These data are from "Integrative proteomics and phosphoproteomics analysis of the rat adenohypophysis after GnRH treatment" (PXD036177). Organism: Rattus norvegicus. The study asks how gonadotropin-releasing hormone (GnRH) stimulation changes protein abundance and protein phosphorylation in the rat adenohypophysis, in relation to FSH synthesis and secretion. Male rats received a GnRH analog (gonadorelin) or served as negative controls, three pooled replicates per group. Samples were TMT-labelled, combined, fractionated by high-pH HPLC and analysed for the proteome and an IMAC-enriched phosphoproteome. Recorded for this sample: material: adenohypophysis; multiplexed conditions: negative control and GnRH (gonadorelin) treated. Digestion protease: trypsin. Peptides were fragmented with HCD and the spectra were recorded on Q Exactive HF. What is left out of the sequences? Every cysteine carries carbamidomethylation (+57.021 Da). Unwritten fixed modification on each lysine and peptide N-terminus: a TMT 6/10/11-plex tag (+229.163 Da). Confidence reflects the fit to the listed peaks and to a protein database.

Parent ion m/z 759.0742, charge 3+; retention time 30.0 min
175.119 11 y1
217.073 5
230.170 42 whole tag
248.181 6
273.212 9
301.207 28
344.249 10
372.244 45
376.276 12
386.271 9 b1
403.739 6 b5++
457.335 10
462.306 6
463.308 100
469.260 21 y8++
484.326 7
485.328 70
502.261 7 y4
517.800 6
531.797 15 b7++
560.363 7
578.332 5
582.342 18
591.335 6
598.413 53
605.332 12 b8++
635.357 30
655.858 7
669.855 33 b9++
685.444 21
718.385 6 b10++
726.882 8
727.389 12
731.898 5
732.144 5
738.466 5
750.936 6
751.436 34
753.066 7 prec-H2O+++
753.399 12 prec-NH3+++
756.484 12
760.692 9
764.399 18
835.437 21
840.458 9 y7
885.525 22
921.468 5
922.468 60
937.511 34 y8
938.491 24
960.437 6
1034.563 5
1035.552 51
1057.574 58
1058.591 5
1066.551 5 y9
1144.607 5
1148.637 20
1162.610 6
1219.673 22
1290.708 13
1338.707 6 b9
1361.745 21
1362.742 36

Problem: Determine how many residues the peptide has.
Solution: The peptide is 17 residues long.

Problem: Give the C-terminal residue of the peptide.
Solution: Arginine, R.

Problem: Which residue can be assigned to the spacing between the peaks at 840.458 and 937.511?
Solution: The difference is 97.053, which corresponds to proline (P), residue mass 97.053.

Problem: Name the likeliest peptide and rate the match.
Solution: RPPPEQQFEPPLQPTER
P(correct): 99%